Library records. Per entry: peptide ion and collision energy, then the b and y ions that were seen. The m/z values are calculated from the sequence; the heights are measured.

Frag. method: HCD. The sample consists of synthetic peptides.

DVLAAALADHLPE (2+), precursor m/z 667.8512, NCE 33
    mz 148.060 abund 0.03 <y1+>
    mz 215.103 abund 1.00 <b2+>
    mz 245.113 abund 0.85 <y2+>
    mz 328.187 abund 0.77 <b3+>
    mz 358.197 abund 0.08 <y3+>
    mz 397.706 abund 0.02 <y7++>
    mz 399.224 abund 0.40 <b4+>
    mz 470.261 abund 0.24 <b5+>
    mz 495.256 abund 0.09 <y4+>
    mz 541.298 abund 0.22 <b6+>
    mz 610.283 abund 0.07 <y5+>
    mz 654.382 abund 0.07 <b7+>
    mz 681.320 abund 0.16 <y6+>
    mz 725.419 abund 0.04 <b8+>
    mz 794.404 abund 0.17 <y7+>
    mz 840.446 abund 0.02 <b9+>
    mz 865.441 abund 0.22 <y8+>
    mz 936.479 abund 0.26 <y9+>
    mz 977.505 abund 0.14 <b10+>
    mz 1007.516 abund 0.22 <y10+>
    mz 1090.589 abund 0.10 <b11+>
    mz 1120.600 abund 0.08 <y11+>

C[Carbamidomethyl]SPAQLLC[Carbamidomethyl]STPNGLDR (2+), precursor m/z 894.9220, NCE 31
    mz 175.119 abund 0.17 <y1+>
    mz 248.070 abund 0.17 <b2+>
    mz 290.146 abund 0.07 <y2+>
    mz 345.123 abund 0.05 <b3+>
    mz 403.230 abund 0.02 <y3+>
    mz 416.160 abund 0.12 <b4+>
    mz 460.251 abund 0.08 <y4+>
    mz 544.218 abund 0.15 <b5+>
    mz 574.294 abund 0.02 <y5+>
    mz 657.302 abund 0.20 <b6+>
    mz 671.347 abund 0.61 <y6+>
    mz 687.346 abund 0.02 <y12++>
    mz 770.387 abund 0.14 <b7+>
    mz 771.391 abund 0.73 <y14++>
    mz 772.395 abund 0.23 <y7+>
    mz 859.427 abund 0.41 <y8+>
    mz 930.417 abund 0.02 <b8+>
    mz 1019.457 abund 1.00 <y9+>
    mz 1132.542 abund 0.90 <y10+>
    mz 1245.626 abund 0.50 <y11+>
    mz 1373.684 abund 0.22 <y12+>
    mz 1444.721 abund 0.07 <y13+>
    mz 1541.774 abund 0.19 <y14+>

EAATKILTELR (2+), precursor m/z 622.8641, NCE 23
    mz 175.119 abund 0.04 <y1+>
    mz 201.087 abund 0.04 <b2+>
    mz 272.124 abund 0.04 <b3+>
    mz 288.203 abund 0.27 <y2+>
    mz 373.172 abund 0.09 <b4+>
    mz 417.246 abund 0.03 <y3+>
    mz 436.782 abund 0.03 <y7++>
    mz 487.306 abund 0.10 <y8++>
    mz 501.267 abund 0.05 <b5+>
    mz 518.293 abund 0.11 <y4+>
    mz 522.824 abund 0.20 <y9++>
    mz 558.343 abund 0.17 <y10++>
    mz 614.351 abund 1.00 <b6+>
    mz 631.377 abund 0.24 <y5+>
    mz 727.435 abund 0.05 <b7+>
    mz 744.461 abund 0.28 <y6+>
    mz 828.483 abund 0.01 <b8+>
    mz 872.556 abund 0.10 <y7+>
    mz 957.525 abund 0.12 <b9+>
    mz 973.604 abund 0.07 <y8+>
    mz 1044.641 abund 0.02 <y9+>
    mz 1070.609 abund 0.02 <b10+>

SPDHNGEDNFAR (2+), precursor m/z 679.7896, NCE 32
    mz 175.119 abund 0.18 <y1+>
    mz 185.092 abund 0.08 <b2+>
    mz 246.156 abund 0.05 <y2+>
    mz 300.119 abund 0.08 <b3+>
    mz 393.224 abund 0.04 <y3+>
    mz 437.178 abund 0.19 <b4+>
    mz 507.267 abund 0.44 <y4+>
    mz 530.234 abund 0.99 <y9++>
    mz 551.221 abund 0.18 <b5+>
    mz 587.747 abund 0.30 <y10++>
    mz 592.734 abund 0.03 <b11++>
    mz 622.294 abund 0.16 <y5+>
    mz 636.274 abund 0.38 <y11++>
    mz 737.285 abund 0.03 <b7+>
    mz 751.337 abund 0.10 <y6+>
    mz 808.358 abund 0.75 <y7+>
    mz 852.312 abund 0.10 <b8+>
    mz 922.401 abund 1.00 <y8+>
    mz 966.355 abund 0.03 <b9+>
    mz 1059.460 abund 0.27 <y9+>
    mz 1113.423 abund 0.06 <b10+>
    mz 1174.487 abund 0.30 <y10+>
    mz 1184.460 abund 0.03 <b11+>

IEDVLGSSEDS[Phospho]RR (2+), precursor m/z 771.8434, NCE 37
    mz 175.119 abund 0.42 <y1+>
    mz 243.134 abund 0.35 <b2+>
    mz 331.220 abund 0.06 <y2+>
    mz 358.161 abund 1.00 <b3+>
    mz 457.229 abund 0.19 <b4+>
    mz 593.267 abund 0.03 <y10++>
    mz 973.373 abund 0.04 <y8+>
    mz 1185.526 abund 0.09 <y10+>

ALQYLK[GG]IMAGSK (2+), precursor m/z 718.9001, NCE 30
    mz 147.113 abund 0.11 <y1+>
    mz 185.128 abund 0.27 <b2+>
    mz 234.145 abund 0.07 <y2+>
    mz 291.166 abund 0.27 <y3+>
    mz 313.187 abund 0.55 <b3+>
    mz 362.203 abund 0.29 <y4+>
    mz 424.737 abund 0.04 <y7++>
    mz 476.250 abund 0.23 <b4+>
    mz 481.279 abund 0.06 <y8++>
    mz 493.244 abund 0.38 <y5+>
    mz 562.810 abund 0.07 <y9++>
    mz 589.334 abund 0.10 <b5+>
    mz 606.328 abund 0.48 <y6+>
    mz 626.840 abund 0.17 <y10++>
    mz 683.382 abund 0.10 <y11++>
    mz 831.472 abund 0.08 <b6+>
    mz 848.466 abund 0.76 <y7+>
    mz 944.556 abund 0.07 <b7+>
    mz 961.550 abund 0.60 <y8+>
    mz 1075.597 abund 0.04 <b8+>
    mz 1124.613 abund 1.00 <y9+>
    mz 1146.634 abund 0.03 <b9+>
    mz 1252.672 abund 0.22 <y10+>

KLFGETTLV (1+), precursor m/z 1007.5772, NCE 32
    mz 242.186 abund 0.08 <b2+>
    mz 389.255 abund 0.30 <b3+>
    mz 446.276 abund 0.18 <b4+>
    mz 575.319 abund 0.66 <b5+>
    mz 676.366 abund 0.56 <b6+>
    mz 766.398 abund 0.10 <y7+>
    mz 777.414 abund 0.70 <b7+>
    mz 890.498 abund 1.00 <b8+>